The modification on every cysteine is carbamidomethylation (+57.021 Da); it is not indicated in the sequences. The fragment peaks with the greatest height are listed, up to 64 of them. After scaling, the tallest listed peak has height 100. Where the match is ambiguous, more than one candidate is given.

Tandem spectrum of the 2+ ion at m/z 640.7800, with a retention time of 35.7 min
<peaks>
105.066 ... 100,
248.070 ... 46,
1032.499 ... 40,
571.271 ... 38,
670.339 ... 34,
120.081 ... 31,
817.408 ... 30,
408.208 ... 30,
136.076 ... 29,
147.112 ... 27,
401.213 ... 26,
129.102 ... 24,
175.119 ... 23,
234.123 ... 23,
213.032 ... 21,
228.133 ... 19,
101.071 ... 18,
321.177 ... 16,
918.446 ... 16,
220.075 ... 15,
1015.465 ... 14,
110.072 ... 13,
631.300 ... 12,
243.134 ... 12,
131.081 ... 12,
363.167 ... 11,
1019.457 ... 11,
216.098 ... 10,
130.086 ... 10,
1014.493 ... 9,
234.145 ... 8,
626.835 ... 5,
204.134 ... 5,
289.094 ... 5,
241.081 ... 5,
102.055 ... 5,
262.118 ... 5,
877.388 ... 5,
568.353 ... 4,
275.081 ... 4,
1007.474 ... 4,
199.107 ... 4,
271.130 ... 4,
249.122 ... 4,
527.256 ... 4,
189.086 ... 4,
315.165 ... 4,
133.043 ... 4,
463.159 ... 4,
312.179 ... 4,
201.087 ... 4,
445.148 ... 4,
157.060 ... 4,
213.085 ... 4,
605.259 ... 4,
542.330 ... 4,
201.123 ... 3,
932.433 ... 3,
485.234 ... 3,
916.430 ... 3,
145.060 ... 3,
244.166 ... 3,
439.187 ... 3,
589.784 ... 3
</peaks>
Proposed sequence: SCNTFVYSSSK at M+1 (high, 90%)
Modified residues: only the fixed ones
From protein: Serine/threonine-protein phosphatase 2A 55 kDa regulatory subunit B alpha isoform (PPP2R2A, P63151)
Location: 238-248
Protein's organism: Homo sapiens
Measured neutral mass: 1279.545 Da (M+1 peak)
What each peak is:
120.081: immonium F
129.102: y1-H2O
130.086: y1-NH3
133.043: immonium C(cam)
136.076: immonium Y
147.112: y1
216.098: internal-NT
220.075: a2
234.145: y2
248.070: b2
249.122: internal-TF
275.081: internal-CN
321.177: y3
363.167: internal-NTF
408.208: y4
445.148: b4-H2O
463.159: b4
571.271: y5
670.339: y6
817.408: y7
1014.493: y9-H2O
1015.465: y9-NH3
1032.499: y9

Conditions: The sample derives from Homo sapiens. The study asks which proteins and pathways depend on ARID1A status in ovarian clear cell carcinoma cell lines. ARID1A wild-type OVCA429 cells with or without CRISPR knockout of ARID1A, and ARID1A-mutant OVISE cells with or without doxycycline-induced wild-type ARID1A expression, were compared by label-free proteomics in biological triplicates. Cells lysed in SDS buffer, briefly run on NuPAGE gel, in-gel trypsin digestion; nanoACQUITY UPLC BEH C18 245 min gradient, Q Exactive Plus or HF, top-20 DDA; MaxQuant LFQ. Sample conditions: material: cultured cells; medium: RPMI 1640 with 10% fetal calf serum. Fragment ions were generated by HCD.